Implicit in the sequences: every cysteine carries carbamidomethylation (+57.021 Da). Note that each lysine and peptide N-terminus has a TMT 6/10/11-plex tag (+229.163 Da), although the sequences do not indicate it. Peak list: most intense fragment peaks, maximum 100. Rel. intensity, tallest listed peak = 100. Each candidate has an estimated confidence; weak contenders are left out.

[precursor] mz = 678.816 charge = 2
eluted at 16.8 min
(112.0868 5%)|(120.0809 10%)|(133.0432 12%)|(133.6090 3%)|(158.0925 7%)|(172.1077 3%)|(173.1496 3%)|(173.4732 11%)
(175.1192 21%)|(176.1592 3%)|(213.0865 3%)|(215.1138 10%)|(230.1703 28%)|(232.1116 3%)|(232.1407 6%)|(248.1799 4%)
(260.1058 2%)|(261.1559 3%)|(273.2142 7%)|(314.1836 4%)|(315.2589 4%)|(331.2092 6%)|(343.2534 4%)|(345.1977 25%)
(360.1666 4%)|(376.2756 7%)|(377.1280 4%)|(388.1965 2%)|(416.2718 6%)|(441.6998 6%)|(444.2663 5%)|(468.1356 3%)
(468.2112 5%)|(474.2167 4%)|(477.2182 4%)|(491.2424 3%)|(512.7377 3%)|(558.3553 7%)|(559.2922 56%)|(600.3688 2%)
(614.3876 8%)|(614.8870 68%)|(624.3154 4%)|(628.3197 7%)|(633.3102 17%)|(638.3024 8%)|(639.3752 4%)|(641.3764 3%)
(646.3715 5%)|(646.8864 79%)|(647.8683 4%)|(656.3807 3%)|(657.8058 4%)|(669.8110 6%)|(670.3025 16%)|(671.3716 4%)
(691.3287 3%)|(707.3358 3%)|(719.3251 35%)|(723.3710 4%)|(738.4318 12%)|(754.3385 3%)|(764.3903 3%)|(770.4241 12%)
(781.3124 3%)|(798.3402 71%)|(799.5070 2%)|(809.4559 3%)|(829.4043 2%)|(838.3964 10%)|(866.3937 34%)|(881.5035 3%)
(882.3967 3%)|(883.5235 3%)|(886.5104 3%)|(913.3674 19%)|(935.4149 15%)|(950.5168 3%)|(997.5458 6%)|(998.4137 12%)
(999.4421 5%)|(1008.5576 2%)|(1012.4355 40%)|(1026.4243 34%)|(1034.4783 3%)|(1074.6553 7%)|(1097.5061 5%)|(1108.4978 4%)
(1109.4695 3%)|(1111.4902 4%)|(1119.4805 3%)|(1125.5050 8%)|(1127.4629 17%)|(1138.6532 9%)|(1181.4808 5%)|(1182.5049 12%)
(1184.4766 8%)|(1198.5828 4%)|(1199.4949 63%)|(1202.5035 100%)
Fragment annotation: 175.1192 is y1 +R | 232.1407 is y2 +G | 331.2092 is y3 +V | 491.2424 is y4 +C | 638.3024 is y5 +F | 798.3402 is y6 +C | 913.3674 is y7 +D | 1012.4355 is y8 +V | 345.1977 is b1 +D | 444.2663 is b2 +V | 559.2922 is b3 +D | 719.3251 is b4 +C | 866.3937 is b5 +F | 1026.4243 is b6 +C | 1182.5049 is b8 +VG | 158.0925 is y1-NH3 | 215.1138 is y2-NH3 | 314.1836 is y3-NH3 | 474.2167 is y4-NH3 | 781.3124 is y6-NH3 | 416.2718 is a2 | 691.3287 is a4 | 838.3964 is a5 | 669.8110 is precursor-H2O++ | 670.3025 is precursor-NH3++ | 468.1356 is internal CFC | 112.0868 is imm R-NH3 | 120.0809 is imm F | 133.0432 is imm C(cam) | 230.1703 is whole tag
Best match: DVDCFCVGR
Assignment confidence: 99%
Modified residues: only the fixed ones
Elemental formula: C53[13C]4H90N15[15N]O18S2
Calculated monoisotopic mass: 1355.6165 Da
Protein match: Chitin-binding type-2 domain-containing protein (CHLRE_08g363100v5, A0A2K3DGN6)
Position in protein: 1749-1757
Measured neutral mass: 1355.617 Da

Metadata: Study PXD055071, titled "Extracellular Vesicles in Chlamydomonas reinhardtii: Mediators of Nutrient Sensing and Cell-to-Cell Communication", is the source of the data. The biological material was derived from Chlamydomonas reinhardtii. Sample conditions: material: extracellular vesicles from culture medium. Protease used: trypsin. Instrument = Orbitrap Fusion; fragmentation = HCD.